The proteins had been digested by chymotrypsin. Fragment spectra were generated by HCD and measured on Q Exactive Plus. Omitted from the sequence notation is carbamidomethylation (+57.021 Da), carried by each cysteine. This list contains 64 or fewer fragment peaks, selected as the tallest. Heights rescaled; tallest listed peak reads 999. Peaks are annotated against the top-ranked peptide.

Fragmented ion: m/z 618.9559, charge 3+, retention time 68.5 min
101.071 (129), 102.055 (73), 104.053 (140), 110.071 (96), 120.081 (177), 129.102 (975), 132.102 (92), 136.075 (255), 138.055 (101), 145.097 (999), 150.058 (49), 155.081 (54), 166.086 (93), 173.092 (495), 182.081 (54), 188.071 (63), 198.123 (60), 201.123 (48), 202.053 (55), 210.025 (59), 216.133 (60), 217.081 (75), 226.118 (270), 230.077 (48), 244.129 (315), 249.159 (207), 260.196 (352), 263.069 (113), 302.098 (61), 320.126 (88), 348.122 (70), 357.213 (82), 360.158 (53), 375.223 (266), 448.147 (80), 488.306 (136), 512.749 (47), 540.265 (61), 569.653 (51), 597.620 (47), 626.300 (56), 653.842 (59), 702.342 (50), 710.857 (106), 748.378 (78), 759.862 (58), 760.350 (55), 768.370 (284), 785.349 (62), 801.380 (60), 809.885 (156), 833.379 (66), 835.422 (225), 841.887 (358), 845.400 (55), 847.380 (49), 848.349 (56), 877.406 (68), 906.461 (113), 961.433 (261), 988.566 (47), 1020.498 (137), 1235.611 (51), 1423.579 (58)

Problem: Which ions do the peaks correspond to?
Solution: 132.102 y1; 260.196 y2; 375.223 y3; 488.306 y4; 835.422 y7; 906.461 y8; 1020.498 y9; 653.842 y12++; 710.857 y13++; 768.370 y14++; 841.887 y15++; 877.406 y16++; 173.092 b2; 320.126 b3; 357.213 y3-H2O; 702.342 y13-NH3++; 759.862 y14-NH3++; 809.885 y15-CH4SO++; 833.379 y15-NH3++; 155.081 b2-H2O; 145.097 a2; 597.620 p-CH4SO+++; 198.123 internal SK-H2O; 216.133 internal SK; 217.081 internal SE; 230.077 internal DN; 244.129 internal DK; 263.069 internal M(ox)D; 348.122 internal SEM; 360.158 internal MID; 448.147 internal AM(ox)DN; 102.055 imm E; 104.053 imm M

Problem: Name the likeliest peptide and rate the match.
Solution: TAM(ox)DNASKNASEMIDKL (confidence 0.99)

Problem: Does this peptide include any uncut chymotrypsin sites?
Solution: No, none.

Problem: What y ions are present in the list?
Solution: y1, y2, y3, y4, y7, y8, y9, y12, y13, y14, y15 and y16.

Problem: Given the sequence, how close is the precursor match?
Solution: Against the calculated m/z of 618.9572, the error is -2.2 ppm.